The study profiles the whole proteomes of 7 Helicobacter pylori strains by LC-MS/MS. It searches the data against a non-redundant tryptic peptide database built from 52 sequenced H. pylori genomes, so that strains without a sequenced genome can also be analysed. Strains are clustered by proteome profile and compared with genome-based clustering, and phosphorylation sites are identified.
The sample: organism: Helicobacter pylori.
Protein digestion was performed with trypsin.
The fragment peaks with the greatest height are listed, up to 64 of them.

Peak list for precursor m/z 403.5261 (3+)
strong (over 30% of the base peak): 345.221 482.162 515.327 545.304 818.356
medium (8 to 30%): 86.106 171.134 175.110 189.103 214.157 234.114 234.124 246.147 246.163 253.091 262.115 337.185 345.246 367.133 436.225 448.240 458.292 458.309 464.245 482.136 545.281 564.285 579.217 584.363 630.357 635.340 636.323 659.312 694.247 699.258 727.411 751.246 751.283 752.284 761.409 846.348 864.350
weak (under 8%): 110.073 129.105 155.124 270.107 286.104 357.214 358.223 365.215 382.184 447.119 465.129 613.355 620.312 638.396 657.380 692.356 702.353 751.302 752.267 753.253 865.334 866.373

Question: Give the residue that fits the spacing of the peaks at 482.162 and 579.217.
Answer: Difference 97.055, in line with proline (P) (residue mass 97.053).

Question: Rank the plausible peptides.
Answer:
#1 DHNDPN[+0.9840]GLVAR (very high, 99%)

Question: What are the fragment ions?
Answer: 345.221 y3; 482.162 b4; 515.327 y5; 458.309 y4; 630.357 y6; 846.348 b8-H2O; 579.217 b5; 253.091 b2; 694.247 b6; 727.411 y7; 864.350 b8; 367.133 b3; 465.129 b4-NH3; 110.073 imm. H; 270.107 internal PN[+0.9840]G

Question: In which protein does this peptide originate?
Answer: Type IV secretion system protein CagE (cagE, Q48252, Helicobacter pylori), residues 750 to 760.

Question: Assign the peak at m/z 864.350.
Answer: Identity of m/z 864.350: b8 - the first 8 residues (DHNDPNGL), charge 1+.

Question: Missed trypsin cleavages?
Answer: Zero.